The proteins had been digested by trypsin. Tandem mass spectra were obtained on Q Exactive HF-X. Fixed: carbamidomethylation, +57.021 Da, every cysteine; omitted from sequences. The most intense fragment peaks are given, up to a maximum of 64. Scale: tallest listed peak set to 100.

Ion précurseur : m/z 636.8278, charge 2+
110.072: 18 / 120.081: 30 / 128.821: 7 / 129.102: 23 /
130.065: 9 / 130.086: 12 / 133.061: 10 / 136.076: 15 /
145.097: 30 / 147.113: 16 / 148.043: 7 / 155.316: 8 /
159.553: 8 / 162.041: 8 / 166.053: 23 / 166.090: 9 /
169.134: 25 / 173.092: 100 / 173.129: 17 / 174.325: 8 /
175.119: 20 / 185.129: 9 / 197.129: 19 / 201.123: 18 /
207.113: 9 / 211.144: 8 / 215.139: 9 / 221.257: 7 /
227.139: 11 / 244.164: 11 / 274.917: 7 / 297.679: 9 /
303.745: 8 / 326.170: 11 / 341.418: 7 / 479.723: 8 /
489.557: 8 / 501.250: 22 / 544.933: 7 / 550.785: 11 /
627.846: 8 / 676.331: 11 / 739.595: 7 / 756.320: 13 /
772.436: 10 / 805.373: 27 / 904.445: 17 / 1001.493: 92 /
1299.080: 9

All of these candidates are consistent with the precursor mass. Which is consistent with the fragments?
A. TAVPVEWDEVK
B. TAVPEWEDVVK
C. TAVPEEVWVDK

Candidate A, TAVPVEWDEVK.

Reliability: 0.99
Ions assigned:
- b2, 173.092
- y8, 1001.493
- a2, 145.097
- y6, 805.373
- VP-CO internal, 169.134
- y1-H2O, 129.102
- y8^2+, 501.250
- VP internal, 197.129
- y7, 904.445
- y1, 147.113
- PVEWDE internal, 756.320
- y1-NH3, 130.086
- y5, 676.331
- PVE internal, 326.170
- y9^2+, 550.785
- a3, 244.164